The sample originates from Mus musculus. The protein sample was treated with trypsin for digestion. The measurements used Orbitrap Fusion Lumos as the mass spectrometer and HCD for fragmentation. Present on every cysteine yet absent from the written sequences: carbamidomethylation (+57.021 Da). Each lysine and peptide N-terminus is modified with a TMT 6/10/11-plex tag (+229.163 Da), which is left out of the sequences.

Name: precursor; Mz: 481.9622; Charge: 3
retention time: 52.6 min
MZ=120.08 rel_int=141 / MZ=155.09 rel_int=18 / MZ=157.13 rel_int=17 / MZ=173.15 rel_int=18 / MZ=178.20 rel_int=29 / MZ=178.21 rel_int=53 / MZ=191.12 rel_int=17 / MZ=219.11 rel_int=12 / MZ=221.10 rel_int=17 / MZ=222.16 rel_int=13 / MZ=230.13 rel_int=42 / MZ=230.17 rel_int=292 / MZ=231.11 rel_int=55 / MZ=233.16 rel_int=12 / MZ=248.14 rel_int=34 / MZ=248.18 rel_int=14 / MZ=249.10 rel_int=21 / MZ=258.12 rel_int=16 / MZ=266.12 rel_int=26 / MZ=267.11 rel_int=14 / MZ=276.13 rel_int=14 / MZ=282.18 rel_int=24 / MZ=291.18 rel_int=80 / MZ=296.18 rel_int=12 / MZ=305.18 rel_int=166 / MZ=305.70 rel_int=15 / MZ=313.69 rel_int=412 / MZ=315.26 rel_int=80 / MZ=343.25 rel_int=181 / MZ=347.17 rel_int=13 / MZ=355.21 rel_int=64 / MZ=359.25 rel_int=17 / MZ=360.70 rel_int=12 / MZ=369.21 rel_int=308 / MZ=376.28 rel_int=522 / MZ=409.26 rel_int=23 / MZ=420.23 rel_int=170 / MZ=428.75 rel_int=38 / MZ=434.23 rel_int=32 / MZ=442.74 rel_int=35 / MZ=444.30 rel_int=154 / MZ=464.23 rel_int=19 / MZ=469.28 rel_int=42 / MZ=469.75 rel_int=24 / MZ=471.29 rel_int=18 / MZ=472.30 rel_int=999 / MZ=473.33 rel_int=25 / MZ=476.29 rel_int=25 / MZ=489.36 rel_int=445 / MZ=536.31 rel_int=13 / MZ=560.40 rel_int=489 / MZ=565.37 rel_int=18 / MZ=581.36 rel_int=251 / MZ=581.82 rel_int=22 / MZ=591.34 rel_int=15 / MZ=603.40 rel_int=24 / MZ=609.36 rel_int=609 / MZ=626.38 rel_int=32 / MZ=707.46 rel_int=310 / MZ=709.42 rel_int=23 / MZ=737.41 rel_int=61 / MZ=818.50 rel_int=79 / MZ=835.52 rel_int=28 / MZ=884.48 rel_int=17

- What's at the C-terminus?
  K = lysine.

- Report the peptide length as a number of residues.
  It has 8 residues.

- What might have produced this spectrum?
  LEHQFALK [near certain]

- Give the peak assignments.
  immonium F = 120.08, FA-CO internal = 191.12, FA internal = 219.11, cleaved tag = 230.17, QF-CO internal = 248.14, EH-H2O internal = 249.10, HQ internal = 266.12, EH internal = 267.11, QF internal = 276.13, b3-H2O++ = 296.18, b3++ = 305.18, a1 = 315.26, b1 = 343.25, QFA internal = 347.17, y1-NH3 = 359.25, b4-NH3++ = 360.70, b4++ = 369.21, y1 = 376.28, b5-NH3++ = 434.23, b5++ = 442.74, a2 = 444.30, b6-NH3++ = 469.75, b2 = 472.30, precursor-NH3+++ = 476.29, y2 = 489.36, y3 = 560.40, a3 = 581.36, b3-H2O = 591.34, b3 = 609.36, y4 = 707.46, a4 = 709.42, b4 = 737.41, y5-NH3 = 818.50, y5 = 835.52, b5 = 884.48

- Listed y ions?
  y1, y2, y3, y4 and y5.